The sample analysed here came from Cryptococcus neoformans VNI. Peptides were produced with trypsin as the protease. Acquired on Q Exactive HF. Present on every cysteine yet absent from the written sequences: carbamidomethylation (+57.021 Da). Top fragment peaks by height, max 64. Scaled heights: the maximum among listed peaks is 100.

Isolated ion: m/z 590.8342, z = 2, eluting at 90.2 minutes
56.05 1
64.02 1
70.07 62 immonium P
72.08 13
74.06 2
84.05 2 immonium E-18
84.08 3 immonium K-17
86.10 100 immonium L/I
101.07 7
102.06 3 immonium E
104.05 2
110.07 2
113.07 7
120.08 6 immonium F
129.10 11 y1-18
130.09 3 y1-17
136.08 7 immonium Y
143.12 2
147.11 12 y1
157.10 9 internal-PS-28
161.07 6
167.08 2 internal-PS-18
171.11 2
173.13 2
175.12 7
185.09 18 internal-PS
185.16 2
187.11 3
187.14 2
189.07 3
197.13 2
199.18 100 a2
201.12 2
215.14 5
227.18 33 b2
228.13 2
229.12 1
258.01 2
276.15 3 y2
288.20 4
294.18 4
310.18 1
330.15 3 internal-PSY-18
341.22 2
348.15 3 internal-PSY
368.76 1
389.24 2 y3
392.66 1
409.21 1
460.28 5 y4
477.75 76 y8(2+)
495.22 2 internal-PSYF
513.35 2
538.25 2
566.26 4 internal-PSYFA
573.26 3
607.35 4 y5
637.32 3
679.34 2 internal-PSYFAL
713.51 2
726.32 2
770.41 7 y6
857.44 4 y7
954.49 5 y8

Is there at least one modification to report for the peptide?
No, none to report.

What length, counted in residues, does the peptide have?
Its length is 10 residues.

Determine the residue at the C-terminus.
K, that is, lysine.

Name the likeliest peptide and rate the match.
LIPSYFALEK
Probability correct: 99%
Other possibilities: none in contention